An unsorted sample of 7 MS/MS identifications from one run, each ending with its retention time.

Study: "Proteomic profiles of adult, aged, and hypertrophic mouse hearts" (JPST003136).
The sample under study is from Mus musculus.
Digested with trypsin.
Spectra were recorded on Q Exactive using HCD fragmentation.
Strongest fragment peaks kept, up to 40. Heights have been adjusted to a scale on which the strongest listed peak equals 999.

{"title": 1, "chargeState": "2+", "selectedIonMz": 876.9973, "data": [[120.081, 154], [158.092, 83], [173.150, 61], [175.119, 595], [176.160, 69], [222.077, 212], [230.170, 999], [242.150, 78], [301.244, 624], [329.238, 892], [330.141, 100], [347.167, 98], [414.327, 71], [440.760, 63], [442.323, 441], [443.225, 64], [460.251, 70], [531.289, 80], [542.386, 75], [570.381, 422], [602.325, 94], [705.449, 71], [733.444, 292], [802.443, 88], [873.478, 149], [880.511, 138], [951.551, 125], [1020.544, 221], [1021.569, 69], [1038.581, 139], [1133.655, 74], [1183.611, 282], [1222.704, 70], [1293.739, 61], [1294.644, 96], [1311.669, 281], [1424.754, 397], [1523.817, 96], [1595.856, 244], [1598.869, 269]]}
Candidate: (tmt)-VIQYFASIAAIGDR
Estimated probability: 0.99
Annotated peaks: y_1 (175.119) | y_3 (347.167) | y_4 (460.251) | y_5 (531.289) | y_6 (602.325) | y_8 (802.443) | y_9 (873.478) | y_10 (1020.544) | y_11 (1183.611) | y_12 (1311.669) | y_13 (1424.754) | b_1 (329.238) | b_2 (442.323) | b_3 (570.381) | b_4 (733.444) | b_5 (880.511) | b_6 (951.551) | b_7 (1038.581) | b_9 (1222.704) | b_10 (1293.739) | y_1-NH3 (158.092) | y_3-NH3 (330.141) | y_4-NH3 (443.225) | y_12-NH3 (1294.644) | b_8-H2O (1133.655) | a_1 (301.244) | a_2 (414.327) | a_3 (542.386) | a_4 (705.449) | int. IQ (242.150) | immonium F (120.081) | cleaved tag (230.170)
Recorded at 82.4 min

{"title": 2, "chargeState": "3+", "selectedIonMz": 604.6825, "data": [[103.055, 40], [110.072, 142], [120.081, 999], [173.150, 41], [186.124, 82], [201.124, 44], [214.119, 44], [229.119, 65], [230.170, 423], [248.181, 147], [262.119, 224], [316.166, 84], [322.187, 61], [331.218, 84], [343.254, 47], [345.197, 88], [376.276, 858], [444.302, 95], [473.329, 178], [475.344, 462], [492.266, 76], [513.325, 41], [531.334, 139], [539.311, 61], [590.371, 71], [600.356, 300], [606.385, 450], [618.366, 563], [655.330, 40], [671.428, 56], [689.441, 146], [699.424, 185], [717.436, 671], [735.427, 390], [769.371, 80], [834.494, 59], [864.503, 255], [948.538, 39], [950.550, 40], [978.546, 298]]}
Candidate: (tmt)-TLSSVFNVEMVK(tmt)
Estimated probability: 0.99
Annotated peaks: y_1 (376.276) | y_2 (475.344) | y_3 (606.385) | y_4 (735.427) | y_5 (834.494) | y_6 (948.538) | b_1 (331.218) | b_2 (444.302) | b_3 (531.334) | b_4 (618.366) | b_5 (717.436) | b_6 (864.503) | b_7 (978.546) | b_3-H2O (513.325) | b_4-H2O (600.356) | b_5-H2O (699.424) | a_4 (590.371) | a_5 (689.441) | a_7 (950.550) | int. NV-CO (186.124) | int. LS (201.124) | int. NV (214.119) | int. VE (229.119) | int. FN (262.119) | immonium F (120.081) | cleaved tag (230.170)
Recorded at 69.7 min

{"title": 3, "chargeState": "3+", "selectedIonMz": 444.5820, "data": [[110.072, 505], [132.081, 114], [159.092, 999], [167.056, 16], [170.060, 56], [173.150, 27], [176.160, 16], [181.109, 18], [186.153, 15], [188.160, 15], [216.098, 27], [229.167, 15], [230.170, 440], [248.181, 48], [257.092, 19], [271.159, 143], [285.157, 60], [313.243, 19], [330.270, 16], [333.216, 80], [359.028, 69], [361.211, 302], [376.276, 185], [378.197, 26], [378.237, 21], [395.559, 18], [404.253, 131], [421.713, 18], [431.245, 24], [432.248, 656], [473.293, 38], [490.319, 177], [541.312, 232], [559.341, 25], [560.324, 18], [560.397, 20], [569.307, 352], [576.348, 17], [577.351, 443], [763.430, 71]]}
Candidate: (tmt)-MAHWSNK(tmt)
Estimated probability: 0.99
Annotated peaks: y_1 (376.276) | y_2 (490.319) | y_3 (577.351) | y_4 (763.430) | b_1 (361.211) | b_2 (432.248) | b_3 (569.307) | b_3++ (285.157) | b_4++ (378.197) | b_5++ (421.713) | y_2-NH3 (473.293) | y_3-H2O (559.341) | y_3-NH3 (560.324) | a_1 (333.216) | a_2 (404.253) | a_3 (541.312) | immonium H (110.072) | immonium W (159.092) | cleaved tag (230.170)
Recorded at 29.9 min

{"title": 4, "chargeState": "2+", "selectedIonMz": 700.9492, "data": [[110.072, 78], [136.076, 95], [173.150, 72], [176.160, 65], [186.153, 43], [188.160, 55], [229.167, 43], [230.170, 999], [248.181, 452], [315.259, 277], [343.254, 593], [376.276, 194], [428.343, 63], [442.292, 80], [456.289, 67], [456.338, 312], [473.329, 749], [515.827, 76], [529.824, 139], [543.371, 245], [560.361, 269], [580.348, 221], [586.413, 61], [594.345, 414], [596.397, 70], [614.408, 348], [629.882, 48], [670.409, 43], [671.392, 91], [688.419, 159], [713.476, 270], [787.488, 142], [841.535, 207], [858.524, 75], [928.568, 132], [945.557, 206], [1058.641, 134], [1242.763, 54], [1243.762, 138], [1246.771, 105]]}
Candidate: (tmt)-LISAVQSPK(tmt)
Estimated probability: 0.99
Annotated peaks: y_1 (376.276) | y_2 (473.329) | y_3 (560.361) | y_4 (688.419) | y_5 (787.488) | y_6 (858.524) | y_7 (945.557) | y_8 (1058.641) | y_8++ (529.824) | b_1 (343.254) | b_2 (456.338) | b_3 (543.371) | b_4 (614.408) | b_5 (713.476) | b_6 (841.535) | b_7 (928.568) | y_4-H2O (670.409) | y_4-NH3 (671.392) | b_4-H2O (596.397) | a_1 (315.259) | a_2 (428.343) | a_4 (586.413) | cleaved tag (230.170)
Recorded at 48.0 min

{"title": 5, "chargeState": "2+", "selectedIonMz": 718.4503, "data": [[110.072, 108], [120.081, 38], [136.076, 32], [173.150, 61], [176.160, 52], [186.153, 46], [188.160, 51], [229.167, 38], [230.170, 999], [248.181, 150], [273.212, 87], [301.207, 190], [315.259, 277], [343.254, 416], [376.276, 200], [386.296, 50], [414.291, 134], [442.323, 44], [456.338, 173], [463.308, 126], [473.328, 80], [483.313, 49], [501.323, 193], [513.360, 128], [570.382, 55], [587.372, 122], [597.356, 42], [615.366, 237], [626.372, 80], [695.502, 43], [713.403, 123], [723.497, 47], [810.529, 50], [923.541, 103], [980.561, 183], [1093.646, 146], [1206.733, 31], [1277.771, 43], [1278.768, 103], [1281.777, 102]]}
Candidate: (tmt)-ILGPLSYSK(tmt)
Estimated probability: 0.99
Annotated peaks: y_1 (376.276) | y_2 (463.308) | y_3 (626.372) | y_4 (713.403) | y_6 (923.541) | y_7 (980.561) | y_8 (1093.646) | b_1 (343.254) | b_2 (456.338) | b_3 (513.360) | b_5 (723.497) | b_6 (810.529) | a_1 (315.259) | a_5 (695.502) | immonium Y (136.076) | cleaved tag (230.170)
Recorded at 59.5 min

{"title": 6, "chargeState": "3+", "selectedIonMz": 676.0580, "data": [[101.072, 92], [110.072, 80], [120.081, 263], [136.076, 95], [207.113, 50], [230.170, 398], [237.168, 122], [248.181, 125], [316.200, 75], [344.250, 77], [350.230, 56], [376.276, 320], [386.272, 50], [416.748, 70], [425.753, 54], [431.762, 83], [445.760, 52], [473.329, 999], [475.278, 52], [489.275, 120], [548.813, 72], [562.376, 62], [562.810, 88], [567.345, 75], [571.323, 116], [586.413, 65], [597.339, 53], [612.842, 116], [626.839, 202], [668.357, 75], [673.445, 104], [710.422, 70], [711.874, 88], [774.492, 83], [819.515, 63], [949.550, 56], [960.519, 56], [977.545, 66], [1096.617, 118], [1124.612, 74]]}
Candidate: (tmt)-RPMLYSFQTSLPK(tmt)
Estimated probability: 0.99
Annotated peaks: y_1 (376.276) | y_2 (473.329) | y_2++ (237.168) | y_3 (586.413) | y_4 (673.445) | y_5 (774.492) | b_1 (386.272) | b_5++ (445.760) | b_6 (977.545) | b_6++ (489.275) | b_7 (1124.612) | b_7++ (562.810) | b_8++ (626.839) | b_3-NH3 (597.339) | b_4-NH3 (710.422) | b_6-NH3 (960.519) | b_9-H2O++ (668.357) | b_10-H2O++ (711.874) | a_6 (949.550) | a_7 (1096.617) | immonium Q (101.072) | immonium F (120.081) | immonium Y (136.076) | cleaved tag (230.170)
Recorded at 54.5 min

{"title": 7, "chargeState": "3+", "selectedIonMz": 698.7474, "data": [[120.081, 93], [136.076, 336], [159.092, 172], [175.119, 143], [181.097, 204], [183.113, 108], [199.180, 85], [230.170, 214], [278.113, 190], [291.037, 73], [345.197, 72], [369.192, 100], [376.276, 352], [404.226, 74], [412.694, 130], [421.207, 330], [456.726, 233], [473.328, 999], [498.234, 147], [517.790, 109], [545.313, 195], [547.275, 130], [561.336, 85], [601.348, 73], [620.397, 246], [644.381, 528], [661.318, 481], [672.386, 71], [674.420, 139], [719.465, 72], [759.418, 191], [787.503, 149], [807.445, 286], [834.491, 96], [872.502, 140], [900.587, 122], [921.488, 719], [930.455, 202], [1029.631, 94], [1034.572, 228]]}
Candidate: (tmt)-DLSVYNLLLDVFPK(tmt)
Estimated probability: 0.99
Annotated peaks: y_1 (376.276) | y_2 (473.328) | y_3 (620.397) | y_4 (719.465) | y_5 (834.491) | b_1 (345.197) | b_3 (545.313) | b_4 (644.381) | b_5 (807.445) | b_6 (921.488) | b_7 (1034.572) | int. YN (278.113) | immonium F (120.081) | immonium Y (136.076) | cleaved tag (230.170)
Recorded at 99.1 min